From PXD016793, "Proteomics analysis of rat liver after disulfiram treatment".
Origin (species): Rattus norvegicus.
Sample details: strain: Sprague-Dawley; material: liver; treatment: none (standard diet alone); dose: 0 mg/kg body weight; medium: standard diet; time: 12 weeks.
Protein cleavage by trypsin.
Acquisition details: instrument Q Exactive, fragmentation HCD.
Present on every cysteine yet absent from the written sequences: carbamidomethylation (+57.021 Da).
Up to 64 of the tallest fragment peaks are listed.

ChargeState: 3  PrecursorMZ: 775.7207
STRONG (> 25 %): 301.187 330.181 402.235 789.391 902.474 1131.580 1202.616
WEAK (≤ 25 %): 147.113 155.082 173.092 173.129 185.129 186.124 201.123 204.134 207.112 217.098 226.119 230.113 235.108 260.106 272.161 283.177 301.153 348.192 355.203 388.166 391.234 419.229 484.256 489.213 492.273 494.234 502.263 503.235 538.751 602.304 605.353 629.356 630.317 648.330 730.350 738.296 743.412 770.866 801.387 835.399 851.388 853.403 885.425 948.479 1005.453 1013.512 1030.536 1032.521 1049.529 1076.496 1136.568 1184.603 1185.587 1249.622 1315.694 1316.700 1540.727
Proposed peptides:
* AADHVEDLPGALSTLS[Formyl]DLHAHK - very likely, 85%
* something unlisted - long shot, 15%
Formula: C100H157N29O35 | Error: +0.3 ppm | Intensity explained: 19% | Cleavages seen: 13 of 21 | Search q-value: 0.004 | Neutral mass: 2324.140 Da
Explained peaks:
- y1+, 147.113
- y3+, 355.203
- y4+, 492.273
- y5+, 605.353
- y7+, 835.399
- y8+, 948.479
- y9+, 1049.529
- y10+, 1136.568
- b5+, 494.234
- b7+, 738.296
- b8+, 851.388
- b10+, 1005.453
- b10++, 503.235
- b11+, 1076.496
- b11++, 538.751
- y9-NH3+, 1032.521
- a3+, 230.113